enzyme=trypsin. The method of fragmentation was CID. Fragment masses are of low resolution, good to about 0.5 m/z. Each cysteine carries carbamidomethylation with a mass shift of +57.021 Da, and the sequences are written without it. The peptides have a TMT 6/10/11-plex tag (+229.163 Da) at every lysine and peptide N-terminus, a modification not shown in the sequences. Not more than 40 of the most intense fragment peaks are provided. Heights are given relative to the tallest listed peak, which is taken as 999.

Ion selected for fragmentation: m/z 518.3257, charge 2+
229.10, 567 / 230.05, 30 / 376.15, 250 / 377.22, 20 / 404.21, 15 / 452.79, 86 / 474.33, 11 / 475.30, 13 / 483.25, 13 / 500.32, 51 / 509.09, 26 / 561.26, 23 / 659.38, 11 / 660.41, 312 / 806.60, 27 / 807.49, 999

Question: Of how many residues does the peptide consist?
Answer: The peptide is 7 residues long.

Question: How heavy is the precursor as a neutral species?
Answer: Neutral mass = 2 × (m/z − 1.00728) = 1034.637 Da.

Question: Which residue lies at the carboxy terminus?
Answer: It is leucine or isoleucine (L/I).

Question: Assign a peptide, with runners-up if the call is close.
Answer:
1. FALVFPL | high, 99%

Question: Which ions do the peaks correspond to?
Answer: b(5) = 807.49; y(2) = 229.10; b(4) = 660.41; y(3) = 376.15; b(3) = 561.26; b(1) = 377.22; y(4) = 475.30; y(6) = 659.38

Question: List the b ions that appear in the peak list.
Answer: b1, b3, b4 and b5.

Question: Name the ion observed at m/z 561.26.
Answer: The identity of the m/z 561.26 peak is b(3): the first 3 residues (FAL), charge 1+.